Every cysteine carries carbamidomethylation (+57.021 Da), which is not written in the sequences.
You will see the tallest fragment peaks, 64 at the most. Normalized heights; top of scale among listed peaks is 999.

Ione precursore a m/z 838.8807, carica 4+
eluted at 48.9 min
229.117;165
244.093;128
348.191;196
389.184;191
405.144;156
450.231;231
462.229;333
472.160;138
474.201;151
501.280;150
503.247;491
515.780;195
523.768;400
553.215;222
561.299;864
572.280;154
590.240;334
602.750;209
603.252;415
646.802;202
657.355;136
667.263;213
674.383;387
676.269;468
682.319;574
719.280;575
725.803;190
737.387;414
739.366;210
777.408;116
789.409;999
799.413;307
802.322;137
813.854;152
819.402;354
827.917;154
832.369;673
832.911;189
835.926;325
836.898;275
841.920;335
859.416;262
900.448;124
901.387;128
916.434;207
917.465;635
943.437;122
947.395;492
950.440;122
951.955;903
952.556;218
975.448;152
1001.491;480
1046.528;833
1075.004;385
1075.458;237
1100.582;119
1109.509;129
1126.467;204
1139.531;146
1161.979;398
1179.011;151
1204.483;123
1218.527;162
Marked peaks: 348.191 y3 +NSK, 462.229 y4 +N, 561.299 y5 +V, 674.383 y6 +I, 789.409 y7 +D, 917.465 y8 +Q, 515.780 y9 2+ +L, 737.387 y13 2+, 859.416 y15 2+ +DE, 916.434 y16 2+ +N, 951.955 y17 2+ +A, 1001.491 y18 2+ +V, 1075.004 y19 2+ +M(+15.99), 1139.531 y20 2+ +E, 590.240 b5, 719.280 b6 +E, 832.369 b7 +L, 947.395 b8 +D, 474.201 b8 2+, 1075.458 b9 +Q, 1204.483 b10 +E, 602.750 b10 2+, 676.269 b11 2+ +M(+15.99), 725.803 b12 2+ +V, 1126.467 b19 2+, 1161.979 b20 2+ +A, 1218.527 b21 2+ +L, 657.355 y6-NH3, 900.448 y8-NH3, 450.231 y8-H2O 2+, 943.437 y17-NH3 2+, 667.263 b11-H2O 2+, 229.117 internal LD, 244.093 internal DQ, 405.144 internal QEM(+15.99)
ID: HGM(+15.99)TFELDQEM(+15.99)VANDEDKEALQDIVNNSK, 99%
PTMs: oxidation on M3 and oxidation on M11; Chemical formula: C138H218N38O55S2; Calculated monoisotopic mass: 3351.4871 Da; Precursor error: +2.0 ppm; Matched intensity: 62%; Cleavages seen: 19 of 28

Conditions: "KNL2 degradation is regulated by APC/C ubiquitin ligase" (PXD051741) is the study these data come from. The sample material stems from Arabidopsis thaliana. Conditions of this sample: extract: IgG bead affinity purification, in-gel tryptic digest. Protease used: trypsin. Instrument | maXis.